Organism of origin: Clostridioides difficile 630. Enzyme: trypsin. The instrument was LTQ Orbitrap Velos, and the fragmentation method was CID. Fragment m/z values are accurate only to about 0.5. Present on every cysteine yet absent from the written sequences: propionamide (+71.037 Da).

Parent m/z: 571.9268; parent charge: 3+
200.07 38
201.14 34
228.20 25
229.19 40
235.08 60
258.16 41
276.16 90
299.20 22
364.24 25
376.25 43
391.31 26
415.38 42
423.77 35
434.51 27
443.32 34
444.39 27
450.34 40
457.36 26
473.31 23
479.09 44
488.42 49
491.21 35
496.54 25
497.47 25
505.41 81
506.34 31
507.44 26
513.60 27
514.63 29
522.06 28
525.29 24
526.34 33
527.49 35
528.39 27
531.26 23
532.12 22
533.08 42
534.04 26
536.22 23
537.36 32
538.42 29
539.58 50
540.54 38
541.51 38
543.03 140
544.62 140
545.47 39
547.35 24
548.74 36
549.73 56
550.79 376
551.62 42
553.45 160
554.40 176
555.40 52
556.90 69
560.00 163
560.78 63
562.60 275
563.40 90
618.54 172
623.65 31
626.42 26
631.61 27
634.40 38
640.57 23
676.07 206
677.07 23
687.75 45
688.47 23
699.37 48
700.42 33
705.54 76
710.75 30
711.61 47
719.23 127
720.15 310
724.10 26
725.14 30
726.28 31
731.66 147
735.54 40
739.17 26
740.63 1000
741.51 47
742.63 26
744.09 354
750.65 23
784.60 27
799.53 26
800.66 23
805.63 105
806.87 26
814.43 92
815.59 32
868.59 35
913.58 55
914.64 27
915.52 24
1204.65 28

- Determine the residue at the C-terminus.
  Lysine (K).

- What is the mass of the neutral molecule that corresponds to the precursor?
  1712.759 Da, calculated as (m/z − 1.00728) × 3.

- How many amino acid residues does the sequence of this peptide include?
  14 residues long.

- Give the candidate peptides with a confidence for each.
  SM(ox)EDFINNIKDDEK (prob. 0.99)

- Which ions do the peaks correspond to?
  y12^2+ = 740.63, b12^2+ = 720.15, y11^2+ = 676.07, y10^2+ = 618.54, y12-18^2+ or y12-17^2+ = 731.66, y13^3+ = 543.03, y9^2+ = 544.62, y2 = 276.16, b2 = 235.08, b4 = 479.09, y5 = 634.40, b6 = 739.17, y3 = 391.31, b3 = 364.24